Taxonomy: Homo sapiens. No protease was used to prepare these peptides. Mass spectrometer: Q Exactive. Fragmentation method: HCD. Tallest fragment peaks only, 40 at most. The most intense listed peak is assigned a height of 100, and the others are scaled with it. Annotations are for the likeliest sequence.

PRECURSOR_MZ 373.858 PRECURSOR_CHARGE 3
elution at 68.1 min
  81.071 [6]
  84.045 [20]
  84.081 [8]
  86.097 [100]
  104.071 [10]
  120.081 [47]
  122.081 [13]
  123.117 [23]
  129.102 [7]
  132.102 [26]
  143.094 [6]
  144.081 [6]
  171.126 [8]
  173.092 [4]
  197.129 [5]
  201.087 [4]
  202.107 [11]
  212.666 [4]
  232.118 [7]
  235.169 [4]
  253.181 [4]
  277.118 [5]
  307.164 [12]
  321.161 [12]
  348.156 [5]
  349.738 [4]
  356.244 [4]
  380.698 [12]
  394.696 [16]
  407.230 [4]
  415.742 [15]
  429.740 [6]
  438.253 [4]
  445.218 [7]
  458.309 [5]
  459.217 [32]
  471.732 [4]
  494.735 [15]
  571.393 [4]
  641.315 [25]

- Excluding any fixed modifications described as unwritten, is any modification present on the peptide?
  The answer is no.

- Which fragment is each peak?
    132.102 y1 +L
  307.164 y7³⁺
  201.087 b2 +AE
  641.315 b5 +RFH
  321.161 b5²⁺
  394.696 b6²⁺ +F
  459.217 b7²⁺ +E
  494.735 b8²⁺ +A
  173.092 a2
  277.118 int(FE)
  348.156 int(FEA)
  84.045 imm. E-H2O
  86.097 imm. L/I
  120.081 imm. F

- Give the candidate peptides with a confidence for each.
  AERFHFEAL
Reliability: very high